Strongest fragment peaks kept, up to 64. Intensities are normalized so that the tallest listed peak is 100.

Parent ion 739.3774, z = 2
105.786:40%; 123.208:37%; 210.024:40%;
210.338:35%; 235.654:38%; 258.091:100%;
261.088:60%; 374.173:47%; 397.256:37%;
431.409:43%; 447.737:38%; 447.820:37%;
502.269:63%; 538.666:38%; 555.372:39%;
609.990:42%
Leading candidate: MELLMSALSPC(cam)LL
Posterior probability: 90%
Share of listed intensity explained: 23%
Species: Homo sapiens
Order not shown by the fragments: M1-E2, L4-S9, P10-L13
Identified fragments:
105.786:40% ?; 123.208:37% ?; 210.024:40% ?;
210.338:35% ?; 235.654:38% ?; 258.091:100% ?;
261.088:60% b2; 374.173:47% b3; 397.256:37% ?;
431.409:43% ?; 447.737:38% ?; 447.820:37% ?;
502.269:63% y4; 538.666:38% ?; 555.372:39% ?;
609.990:42% ?

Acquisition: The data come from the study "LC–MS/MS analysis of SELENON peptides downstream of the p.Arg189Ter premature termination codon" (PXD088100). Source organism: Homo sapiens. Recorded for this sample: strain: HEK293; material: cultured cells; genotype: expressing SELENON R189* nonsense variant (FLAG-tagged); treatment: sodium selenite; dose: 1 µM; extract: FLAG immunoprecipitation, gel-separated. Peptides were produced with trypsin as the protease. Note that the data were acquired on Q Exactive with HCD fragmentation.